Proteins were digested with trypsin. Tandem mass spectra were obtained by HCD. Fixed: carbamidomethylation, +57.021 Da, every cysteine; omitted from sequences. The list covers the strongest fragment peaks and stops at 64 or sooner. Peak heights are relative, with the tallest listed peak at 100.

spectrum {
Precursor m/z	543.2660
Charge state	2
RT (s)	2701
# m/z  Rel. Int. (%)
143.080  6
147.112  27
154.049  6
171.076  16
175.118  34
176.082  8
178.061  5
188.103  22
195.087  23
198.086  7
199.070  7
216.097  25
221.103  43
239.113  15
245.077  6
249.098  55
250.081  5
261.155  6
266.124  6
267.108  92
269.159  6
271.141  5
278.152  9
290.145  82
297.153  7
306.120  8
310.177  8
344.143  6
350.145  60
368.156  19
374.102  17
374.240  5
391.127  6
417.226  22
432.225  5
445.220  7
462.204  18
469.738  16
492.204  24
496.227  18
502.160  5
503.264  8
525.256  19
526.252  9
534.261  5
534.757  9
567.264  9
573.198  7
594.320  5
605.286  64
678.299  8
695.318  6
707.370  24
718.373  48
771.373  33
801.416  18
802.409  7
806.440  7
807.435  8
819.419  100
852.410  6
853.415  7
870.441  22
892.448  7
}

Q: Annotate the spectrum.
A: y1 175.118, y2 290.145, y4 492.204, y5 605.286, y6 718.373, y7 819.419, b2 267.108, b3 368.156, b5 594.320, y8-H2O(2+) 469.738, b2-H2O 249.098, b3-H2O 350.145, a2 239.113, parent-H2O(2+) 534.261

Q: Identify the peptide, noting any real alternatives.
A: EHTILSDDR
Estimated probability: 99%
Could also be: none in contention

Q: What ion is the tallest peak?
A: The ion y7 gives the peak at m/z 819.419; it corresponds to the last 7 residues (TILSDDR), charge 1+.

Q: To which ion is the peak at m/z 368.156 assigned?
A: m/z 368.156 is identified as b3, representing the first 3 residues (EHT), charge 1+.

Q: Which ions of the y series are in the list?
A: y1, y2, y4, y5, y6 and y7.